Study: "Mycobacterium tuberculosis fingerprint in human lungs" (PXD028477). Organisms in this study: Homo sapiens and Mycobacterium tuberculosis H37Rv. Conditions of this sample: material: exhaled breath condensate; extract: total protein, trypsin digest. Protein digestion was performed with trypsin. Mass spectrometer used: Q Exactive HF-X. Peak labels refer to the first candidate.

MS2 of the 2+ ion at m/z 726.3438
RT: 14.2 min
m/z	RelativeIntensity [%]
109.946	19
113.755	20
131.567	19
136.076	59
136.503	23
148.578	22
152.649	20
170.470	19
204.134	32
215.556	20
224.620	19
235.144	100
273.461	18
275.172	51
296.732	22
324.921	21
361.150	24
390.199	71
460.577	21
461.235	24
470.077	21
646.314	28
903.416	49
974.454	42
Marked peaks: 204.13 is y2, 275.17 is y3, 390.20 is y4, 461.24 is y5, 646.31 is y7, 903.42 is y9, 974.45 is y10, 235.14 is a2, 136.08 is Y immonium
Top candidate: VYNTAEQNAAN[Deamidated]AGK [98%]
Elemental formula: C60H94N18O24; Theoretical neutral mass: 1450.6688 Da; Mass error: +2.9 ppm; Share of listed intensity explained: 60%; Precursor neutral mass: 1450.673 Da; Order taken from the database: V1-T4, E6-Q7, N8-A9, G13-K14